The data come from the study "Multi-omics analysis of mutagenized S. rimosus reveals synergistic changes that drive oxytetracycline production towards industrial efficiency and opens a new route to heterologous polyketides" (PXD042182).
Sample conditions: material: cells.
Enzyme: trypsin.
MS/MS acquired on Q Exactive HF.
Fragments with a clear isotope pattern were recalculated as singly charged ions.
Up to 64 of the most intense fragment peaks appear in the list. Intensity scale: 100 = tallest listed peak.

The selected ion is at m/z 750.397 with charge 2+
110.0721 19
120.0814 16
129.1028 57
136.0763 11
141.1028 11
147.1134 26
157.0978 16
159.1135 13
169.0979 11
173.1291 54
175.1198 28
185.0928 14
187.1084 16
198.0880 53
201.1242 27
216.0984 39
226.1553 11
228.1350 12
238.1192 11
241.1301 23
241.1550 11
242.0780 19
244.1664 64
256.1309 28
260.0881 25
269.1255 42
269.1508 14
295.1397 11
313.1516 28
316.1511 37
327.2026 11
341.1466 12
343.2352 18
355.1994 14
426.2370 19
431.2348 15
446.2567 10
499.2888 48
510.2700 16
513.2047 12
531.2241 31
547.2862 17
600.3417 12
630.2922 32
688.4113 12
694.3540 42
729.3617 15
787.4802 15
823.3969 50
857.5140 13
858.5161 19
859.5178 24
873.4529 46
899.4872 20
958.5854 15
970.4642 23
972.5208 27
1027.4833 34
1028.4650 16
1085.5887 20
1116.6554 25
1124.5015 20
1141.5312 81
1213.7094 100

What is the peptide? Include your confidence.
TVDVSVDALTPSAPK
Reliability: fairly high

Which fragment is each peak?
y2+ at 244.1664, y1-H2O+ at 129.1028, a2+ at 173.1291, y5+ at 499.2888, b3+ at 316.1511, b2+ at 201.1242, y1+ at 147.1134, y9+ at 899.4872, y11+ at 1085.5887, y6+ at 600.3417, y2-H2O+ at 226.1553